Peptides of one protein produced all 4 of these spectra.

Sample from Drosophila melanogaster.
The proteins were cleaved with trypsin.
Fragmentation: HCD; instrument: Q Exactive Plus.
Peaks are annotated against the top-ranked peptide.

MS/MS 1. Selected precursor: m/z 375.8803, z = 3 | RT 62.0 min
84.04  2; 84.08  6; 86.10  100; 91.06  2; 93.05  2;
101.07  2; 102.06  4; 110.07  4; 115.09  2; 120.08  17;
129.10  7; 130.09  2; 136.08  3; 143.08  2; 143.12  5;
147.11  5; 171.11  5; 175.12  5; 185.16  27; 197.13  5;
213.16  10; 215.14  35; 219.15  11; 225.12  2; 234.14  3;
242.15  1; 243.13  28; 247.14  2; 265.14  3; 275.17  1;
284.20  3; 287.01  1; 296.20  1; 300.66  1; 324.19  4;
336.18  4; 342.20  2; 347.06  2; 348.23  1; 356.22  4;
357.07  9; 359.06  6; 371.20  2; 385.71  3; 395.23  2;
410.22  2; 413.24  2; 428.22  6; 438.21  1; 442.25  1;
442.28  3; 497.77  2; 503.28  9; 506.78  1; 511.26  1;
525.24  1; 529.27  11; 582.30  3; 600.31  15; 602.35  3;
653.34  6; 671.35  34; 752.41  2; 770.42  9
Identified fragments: 147.11 y1, 234.14 y2, 371.20 y3, 428.22 y4, 529.27 y5, 265.14 y5 2+, 600.31 y6, 300.66 y6 2+, 671.35 y7, 336.18 y7 2+, 770.42 y8, 385.71 y8 2+, 442.25 y9 2+, 506.78 y10 2+, 243.13 b2, 356.22 b3, 129.10 y1-H2O, 130.09 y1-NH3, 410.22 y4-H2O, 511.26 y5-H2O, 582.30 y6-H2O, 653.34 y7-H2O, 752.41 y8-H2O, 497.77 y10-H2O 2+, 225.12 b2-H2O, 215.14 a2, 115.09 internal-AA-CO, 143.08 internal-AA, 143.12 internal-VA-CO, 171.11 internal-VA, 185.16 internal-LV-CO, 213.16 internal-LV, 242.15 internal-VAA, 284.20 internal-LVA, 324.19 internal-ELV-H2O, 342.20 internal-ELV, 413.24 internal-ELVA, 84.04 imm E-H2O, 84.08 imm K-NH3, 86.10 imm L/I, 102.06 imm E, 110.07 imm H
Peptide call: IELVAATGHSK
Probability correct: 0.99

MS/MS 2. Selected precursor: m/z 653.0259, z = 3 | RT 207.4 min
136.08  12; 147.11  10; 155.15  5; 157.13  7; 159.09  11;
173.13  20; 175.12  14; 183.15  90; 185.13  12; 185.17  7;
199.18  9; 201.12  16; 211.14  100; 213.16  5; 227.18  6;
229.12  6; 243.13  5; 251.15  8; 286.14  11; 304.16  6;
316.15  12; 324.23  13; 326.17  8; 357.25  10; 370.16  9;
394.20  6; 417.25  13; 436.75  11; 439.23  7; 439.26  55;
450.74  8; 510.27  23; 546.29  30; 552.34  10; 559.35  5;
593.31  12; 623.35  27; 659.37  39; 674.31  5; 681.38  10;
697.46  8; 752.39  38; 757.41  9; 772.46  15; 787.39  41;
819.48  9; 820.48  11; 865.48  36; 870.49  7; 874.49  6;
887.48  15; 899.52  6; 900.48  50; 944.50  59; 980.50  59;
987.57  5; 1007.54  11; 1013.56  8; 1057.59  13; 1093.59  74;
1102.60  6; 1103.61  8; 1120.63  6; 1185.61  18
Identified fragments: 175.12 y1, 304.16 y2, 417.25 y3, 546.29 y4, 659.37 y5, 772.46 y6, 887.48 y7, 944.50 y8, 1057.59 y9, 787.39 b7, 394.20 b7 2+, 900.48 b8, 450.74 b8 2+, 1013.56 b9, 1185.61 b11, 593.31 b11 2+, 286.14 internal-LGD
Peptide call: IGTRTEEILGDLLEIER
Probability correct: 0.99
Likely also present: SLDLDSIIAEVK, 2+, precursor 651.86. Ions: 147.11 y1, 201.12 b2, 316.15 b3, 559.35 y5, 874.49 y8, 987.57 y9, 1102.60 y10

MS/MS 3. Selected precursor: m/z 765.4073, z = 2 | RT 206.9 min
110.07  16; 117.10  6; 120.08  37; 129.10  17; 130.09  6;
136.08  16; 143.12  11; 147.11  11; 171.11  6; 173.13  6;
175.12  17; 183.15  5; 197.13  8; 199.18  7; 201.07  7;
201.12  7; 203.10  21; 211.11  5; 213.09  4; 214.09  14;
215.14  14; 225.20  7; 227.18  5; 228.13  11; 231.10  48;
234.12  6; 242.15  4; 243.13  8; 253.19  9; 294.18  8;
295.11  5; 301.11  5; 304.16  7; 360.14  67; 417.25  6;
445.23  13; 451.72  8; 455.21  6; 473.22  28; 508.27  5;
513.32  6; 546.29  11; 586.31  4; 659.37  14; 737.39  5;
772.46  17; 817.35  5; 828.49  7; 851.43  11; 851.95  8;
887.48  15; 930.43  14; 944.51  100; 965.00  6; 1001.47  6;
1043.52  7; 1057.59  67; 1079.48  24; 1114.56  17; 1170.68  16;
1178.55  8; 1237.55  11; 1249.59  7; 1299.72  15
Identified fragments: 175.12 y1, 304.16 y2, 417.25 y3, 546.29 y4, 659.37 y5, 772.46 y6, 887.48 y7, 944.51 y8, 1057.59 y9, 1170.68 y10, 1299.72 y11, 231.10 b2, 360.14 b3, 473.22 b4, 586.31 b5, 213.09 b2-H2O, 455.21 b4-H2O, 203.10 a2, 445.23 a4, 143.12 internal-LG-CO, 171.11 internal-LG, 199.18 internal-IL-CO, 215.14 internal-EI-CO, 227.18 internal-IL, 243.13 internal-EI
Peptide call: TEEILGDLLEIER
Probability correct: 0.99

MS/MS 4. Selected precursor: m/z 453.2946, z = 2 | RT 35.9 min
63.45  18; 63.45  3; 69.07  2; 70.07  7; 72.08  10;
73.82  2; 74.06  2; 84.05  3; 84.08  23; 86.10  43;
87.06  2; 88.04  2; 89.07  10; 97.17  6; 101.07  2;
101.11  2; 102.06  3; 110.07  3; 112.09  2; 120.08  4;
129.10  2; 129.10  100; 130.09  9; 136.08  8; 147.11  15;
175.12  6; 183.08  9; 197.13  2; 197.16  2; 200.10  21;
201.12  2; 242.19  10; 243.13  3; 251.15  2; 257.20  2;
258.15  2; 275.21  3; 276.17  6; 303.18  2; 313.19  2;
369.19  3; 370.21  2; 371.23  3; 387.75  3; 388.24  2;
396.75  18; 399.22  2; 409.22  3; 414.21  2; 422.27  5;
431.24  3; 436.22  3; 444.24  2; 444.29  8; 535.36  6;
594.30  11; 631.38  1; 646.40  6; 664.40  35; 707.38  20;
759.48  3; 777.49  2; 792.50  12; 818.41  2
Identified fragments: 147.11 y1, 275.21 y2, 422.27 y3, 535.36 y4, 664.40 y5, 792.50 y6, 396.75 y6 2+, 242.19 b2, 371.23 b3, 631.38 b5, 759.48 b6, 129.10 y1-H2O, 130.09 y1-NH3, 257.20 y2-H2O, 646.40 y5-H2O, 387.75 y6-H2O 2+, 388.24 y6-NH3 2+, 444.29 p-H2O 2+, 84.05 imm E-H2O, 84.08 imm K-NH3, 86.10 imm L/I, 101.11 imm K, 102.06 imm E, 120.08 imm F
Peptide call: IKEIFKK
Probability correct: 0.99
Likely also present: AQLYQQR, 2+, precursor 453.74. Ions: 175.12 y1, 200.10 b2, 303.18 y2, 313.19 b3, 431.24 y3, 594.30 y4, 707.38 y5

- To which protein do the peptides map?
  Cleavage and polyadenylation specificity factor subunit 1 (Cpsf160, Q9V726).

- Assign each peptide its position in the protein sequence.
  IELVAATGHSK (526-536), IKEIFKK (1173-1179), IGTRTEEILGDLLEIER (1434-1450), TEEILGDLLEIER (1438-1450).

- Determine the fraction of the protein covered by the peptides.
  35 of 1455 residues; coverage 2%.